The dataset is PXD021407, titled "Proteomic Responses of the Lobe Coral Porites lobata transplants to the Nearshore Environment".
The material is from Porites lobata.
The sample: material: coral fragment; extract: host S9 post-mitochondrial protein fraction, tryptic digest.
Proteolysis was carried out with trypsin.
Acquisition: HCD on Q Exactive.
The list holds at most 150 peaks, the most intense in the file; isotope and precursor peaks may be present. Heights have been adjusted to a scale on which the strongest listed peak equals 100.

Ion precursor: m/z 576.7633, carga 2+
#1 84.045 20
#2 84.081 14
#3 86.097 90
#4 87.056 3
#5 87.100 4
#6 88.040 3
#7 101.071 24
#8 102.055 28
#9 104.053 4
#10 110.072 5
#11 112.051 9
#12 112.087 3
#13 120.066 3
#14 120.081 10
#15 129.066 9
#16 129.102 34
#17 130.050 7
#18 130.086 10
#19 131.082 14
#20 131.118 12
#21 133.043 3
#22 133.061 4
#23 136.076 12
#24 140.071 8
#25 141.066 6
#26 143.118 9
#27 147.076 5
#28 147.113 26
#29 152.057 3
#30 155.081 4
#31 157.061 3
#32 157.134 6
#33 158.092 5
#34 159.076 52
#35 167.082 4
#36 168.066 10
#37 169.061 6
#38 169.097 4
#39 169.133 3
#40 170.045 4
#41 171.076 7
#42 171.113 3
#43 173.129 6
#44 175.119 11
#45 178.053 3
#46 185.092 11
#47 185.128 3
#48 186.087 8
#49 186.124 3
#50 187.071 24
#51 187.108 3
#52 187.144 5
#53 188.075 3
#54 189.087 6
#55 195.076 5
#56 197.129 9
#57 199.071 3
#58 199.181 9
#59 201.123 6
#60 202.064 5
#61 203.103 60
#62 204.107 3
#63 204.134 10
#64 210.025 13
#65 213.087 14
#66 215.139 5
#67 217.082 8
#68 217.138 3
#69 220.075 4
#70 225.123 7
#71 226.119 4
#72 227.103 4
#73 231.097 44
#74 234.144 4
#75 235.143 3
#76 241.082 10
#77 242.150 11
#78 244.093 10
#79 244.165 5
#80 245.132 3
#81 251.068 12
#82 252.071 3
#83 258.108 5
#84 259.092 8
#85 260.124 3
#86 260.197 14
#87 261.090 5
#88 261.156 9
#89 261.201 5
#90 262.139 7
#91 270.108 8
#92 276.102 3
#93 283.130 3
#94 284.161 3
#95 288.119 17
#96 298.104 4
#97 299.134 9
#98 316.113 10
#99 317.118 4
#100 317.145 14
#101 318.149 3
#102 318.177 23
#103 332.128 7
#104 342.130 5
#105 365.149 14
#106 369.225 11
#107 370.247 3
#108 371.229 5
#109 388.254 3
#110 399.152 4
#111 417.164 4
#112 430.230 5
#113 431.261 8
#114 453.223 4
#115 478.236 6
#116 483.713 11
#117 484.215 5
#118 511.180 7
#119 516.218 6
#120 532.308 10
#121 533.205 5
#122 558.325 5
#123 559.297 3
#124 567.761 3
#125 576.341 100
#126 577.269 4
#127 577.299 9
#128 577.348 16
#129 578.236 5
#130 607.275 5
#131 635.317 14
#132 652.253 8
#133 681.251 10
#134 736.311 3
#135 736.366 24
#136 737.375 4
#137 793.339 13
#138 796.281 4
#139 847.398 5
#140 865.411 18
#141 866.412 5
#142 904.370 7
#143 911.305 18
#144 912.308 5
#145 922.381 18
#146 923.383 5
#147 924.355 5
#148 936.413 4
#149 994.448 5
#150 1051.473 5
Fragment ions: E-H2O immonium 84.045, K-NH3 immonium 84.081, L/I immonium 86.097, L/I immonium M+1 87.100, E immonium 102.055, y(1)-H2O 129.102, y(1)-NH3 130.086, a(2) 131.082, b(2)-H2O 141.066, y(1) 147.113, b(2) 159.076, y(2)-H2O 186.124, y(2)-NH3 187.108, y(2) 204.134, a(3) 260.124, y(3) 261.156, b(3)-H2O 270.108, b(3) 288.119, internal GEE-H2O 298.104, internal GEE 316.113, internal GEE M+1 317.118, internal CTL 318.149, y(4) 318.177, b(4)-H2O 399.152, b(4) 417.164, y(5) 431.261, y(6) 532.308, p-H2O(2+) 567.761, y(7) 635.317, y(8) 736.366, y(8) M+1 737.375, y(9)-H2O 847.398, y(9) 865.411, y(9) M+1 866.412, y(10) 994.448, y(11) 1051.473
Putative peptide: TGEETCTLGGGK, secure, 99%
Modifications: none; Formula: C45H77N13O20S; Calculated mass: 1151.5129 Da; Error: -0.7 ppm; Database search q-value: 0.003; Source protein: WD repeat-containing protein 1 (PLOB_00015921, A0ABN8MT19); Neutral mass: 1151.512 Da; Order not shown by the fragments: none